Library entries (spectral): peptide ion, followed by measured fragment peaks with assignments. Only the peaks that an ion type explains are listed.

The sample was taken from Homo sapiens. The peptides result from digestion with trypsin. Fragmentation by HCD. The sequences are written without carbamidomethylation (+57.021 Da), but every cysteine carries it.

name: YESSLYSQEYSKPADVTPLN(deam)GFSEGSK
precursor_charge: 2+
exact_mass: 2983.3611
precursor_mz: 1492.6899
peak_list:
  136.075: 27  # imm(Y)
  291.166: 25  # y3
  293.113: 22  # b2
  345.140: 10  # SQE internal
  420.210: 11  # y4
  421.171: 15  # QEY internal
  467.175: 17  # b4
  507.240: 24  # y5
  508.201: 33  # YSQE internal
  562.248: 22  # b5-H2O
  711.331: 88  # y7
  826.348: 30  # y8
  1036.495: 100  # y10
  1119.516: 10  # y11-H2O
  1137.544: 37  # y11
  1236.597: 16  # y12
  1351.617: 20  # y13
  1519.728: 48  # y15
  1647.791: 15  # y16
Assignment confidence: confident

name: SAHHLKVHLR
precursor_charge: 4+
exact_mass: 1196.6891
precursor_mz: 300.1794
peak_list:
  110.071: 87  # imm(H)
  131.081: 42  # a2
  158.092: 3  # y1-NH3
  159.077: 8  # b2
  175.119: 25  # y1
  181.108: 15  # AH-CO internal
  209.103: 44  # AH internal
  213.134: 37  # y3 2+
  217.102: 3  # b4 2+
  223.155: 25  # HL-CO internal
  237.134: 3  # VH internal
  242.185: 4  # LK internal
  251.150: 36  # HL internal
  255.841: 4  # y6 3+
  260.662: 4  # y8 4+
  262.669: 16  # y4 2+
  271.175: 4  # y2-NH3
  275.125: 19  # HH internal
  278.421: 4  # y9 4+
  278.672: 4  # y9 4+ M+1
  288.203: 51  # y2
  295.677: 24  # precursor-H2O 4+
  295.927: 8  # precursor-H2O 4+ M+1
  326.716: 12  # y5 2+
  346.161: 9  # AHH internal
  347.213: 100  # y8 3+
  365.227: 4  # KVH internal
  370.893: 52  # y9 3+
  383.257: 17  # y6 2+
  388.210: 4  # HHL internal
  425.262: 59  # y3
  451.787: 86  # y7 2+
  478.312: 3  # HLKV internal
  507.303: 3  # y4-NH3
  524.330: 53  # y4
  652.425: 53  # y5
  765.507: 24  # y6
Assignment confidence: confident